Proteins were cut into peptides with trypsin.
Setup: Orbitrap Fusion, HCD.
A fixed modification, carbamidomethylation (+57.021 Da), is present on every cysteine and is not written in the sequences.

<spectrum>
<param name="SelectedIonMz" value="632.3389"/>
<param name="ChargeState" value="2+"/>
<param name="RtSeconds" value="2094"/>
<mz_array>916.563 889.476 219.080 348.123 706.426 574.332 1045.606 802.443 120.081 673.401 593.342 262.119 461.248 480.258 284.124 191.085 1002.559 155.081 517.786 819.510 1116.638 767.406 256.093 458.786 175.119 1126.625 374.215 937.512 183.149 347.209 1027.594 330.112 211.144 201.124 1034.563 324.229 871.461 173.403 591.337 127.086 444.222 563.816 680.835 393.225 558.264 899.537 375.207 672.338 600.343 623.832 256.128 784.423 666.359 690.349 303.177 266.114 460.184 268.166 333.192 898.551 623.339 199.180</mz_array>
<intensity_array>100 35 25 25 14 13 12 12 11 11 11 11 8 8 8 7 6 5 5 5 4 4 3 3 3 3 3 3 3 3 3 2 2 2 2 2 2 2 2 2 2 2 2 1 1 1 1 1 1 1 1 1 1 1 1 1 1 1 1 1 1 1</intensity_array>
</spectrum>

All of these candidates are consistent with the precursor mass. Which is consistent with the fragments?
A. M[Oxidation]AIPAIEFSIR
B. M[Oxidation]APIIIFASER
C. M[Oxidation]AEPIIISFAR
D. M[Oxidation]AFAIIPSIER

Select C (M[Oxidation]AEPIIISFAR).

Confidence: probable, 90%
Interpreted peaks: 916.563 y8, 219.080 b2, 348.123 b3, 706.426 y6, 1045.606 y9, 120.081 imm. F, 593.342 y5, 480.258 y4, 284.124 b3-CH4SO, 191.085 a2, 155.081 b2-CH4SO, 819.510 y7, 1116.638 y10, 458.786 y8++, 175.119 y1, 183.149 PI-CO internal, 1027.594 y9-H2O, 330.112 b3-H2O, 211.144 PI internal, 201.124 IS internal, 324.229 PII internal, 871.461 b8, 393.225 y3, 558.264 b5, 899.537 y8-NH3, 600.343 parent-CH4SO++, 623.832 parent-NH3++, 784.423 b7, 898.551 y8-H2O, 623.339 parent-H2O++